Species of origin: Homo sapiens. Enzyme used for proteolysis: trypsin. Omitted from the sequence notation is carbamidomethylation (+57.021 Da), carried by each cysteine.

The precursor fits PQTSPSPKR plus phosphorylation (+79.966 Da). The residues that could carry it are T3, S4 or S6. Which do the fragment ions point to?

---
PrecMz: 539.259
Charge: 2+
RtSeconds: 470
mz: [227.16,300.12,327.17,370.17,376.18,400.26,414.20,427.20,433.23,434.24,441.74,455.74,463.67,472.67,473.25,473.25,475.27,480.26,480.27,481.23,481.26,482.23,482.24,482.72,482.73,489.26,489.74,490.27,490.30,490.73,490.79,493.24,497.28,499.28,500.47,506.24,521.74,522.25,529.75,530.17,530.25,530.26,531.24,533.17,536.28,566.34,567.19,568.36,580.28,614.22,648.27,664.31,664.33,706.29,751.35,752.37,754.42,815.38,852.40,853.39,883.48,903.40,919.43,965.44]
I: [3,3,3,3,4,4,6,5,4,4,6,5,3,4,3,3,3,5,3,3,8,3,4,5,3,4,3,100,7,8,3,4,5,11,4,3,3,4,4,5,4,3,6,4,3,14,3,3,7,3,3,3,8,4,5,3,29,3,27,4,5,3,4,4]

Agreement with b4 at 414.20 and y5 at 664.31 is found for S6 but not for S4. It is S6, and not T3, that fits y6^2+ at 376.18, b4 at 414.20 and y6 at 751.35. Position of the modification: S6. Written out: PQTSPS[Phospho]PKR.

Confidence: 99%
Marked peaks: y3 at 400.26, y5 at 664.31, y6 at 751.35, y6^2+ at 376.18, y7 at 852.40, y8^2+ at 490.73, b3 at 327.17, b4 at 414.20, b8 at 903.40, y5-98 at 566.34, y7-98 at 754.42, y8-98^2+ at 441.74, y8-17^2+ at 482.23, b5-18 at 493.24, b6-98 at 580.28, parent-98^2+ at 490.27, parent-18^2+ at 530.25, y8-17^2+ isotope at 482.73